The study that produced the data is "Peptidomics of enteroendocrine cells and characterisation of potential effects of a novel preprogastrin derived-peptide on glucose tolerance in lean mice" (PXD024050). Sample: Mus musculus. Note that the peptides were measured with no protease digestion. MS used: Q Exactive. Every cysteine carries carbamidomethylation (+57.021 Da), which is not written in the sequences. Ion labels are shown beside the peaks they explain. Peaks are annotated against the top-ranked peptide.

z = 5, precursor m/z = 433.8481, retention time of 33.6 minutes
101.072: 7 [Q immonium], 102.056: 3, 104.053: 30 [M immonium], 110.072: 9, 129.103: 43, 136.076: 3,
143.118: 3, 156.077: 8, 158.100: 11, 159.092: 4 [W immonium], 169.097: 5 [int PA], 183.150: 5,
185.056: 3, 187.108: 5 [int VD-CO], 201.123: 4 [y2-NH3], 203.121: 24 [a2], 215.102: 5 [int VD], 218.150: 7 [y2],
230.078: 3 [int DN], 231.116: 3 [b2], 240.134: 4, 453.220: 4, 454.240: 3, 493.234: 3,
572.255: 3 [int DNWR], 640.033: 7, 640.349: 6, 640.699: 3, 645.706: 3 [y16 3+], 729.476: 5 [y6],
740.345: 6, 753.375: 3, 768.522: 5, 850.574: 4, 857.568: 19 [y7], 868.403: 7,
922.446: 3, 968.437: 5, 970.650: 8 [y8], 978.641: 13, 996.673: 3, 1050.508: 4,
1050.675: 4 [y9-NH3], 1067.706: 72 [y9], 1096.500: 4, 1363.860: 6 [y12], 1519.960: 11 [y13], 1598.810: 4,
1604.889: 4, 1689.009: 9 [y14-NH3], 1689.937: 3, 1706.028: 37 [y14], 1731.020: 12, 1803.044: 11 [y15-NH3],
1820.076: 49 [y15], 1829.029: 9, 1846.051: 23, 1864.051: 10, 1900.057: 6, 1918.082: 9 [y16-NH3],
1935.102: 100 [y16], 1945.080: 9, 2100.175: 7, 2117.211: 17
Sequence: MVDNWRPAQPLKNRKIKA 99%
Modified residues: none
Chemical formula: C96H161N31O24S
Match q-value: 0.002
Source protein: Carbonic anhydrase 2 (Ca2, P00920)
Protein's organism: Mus musculus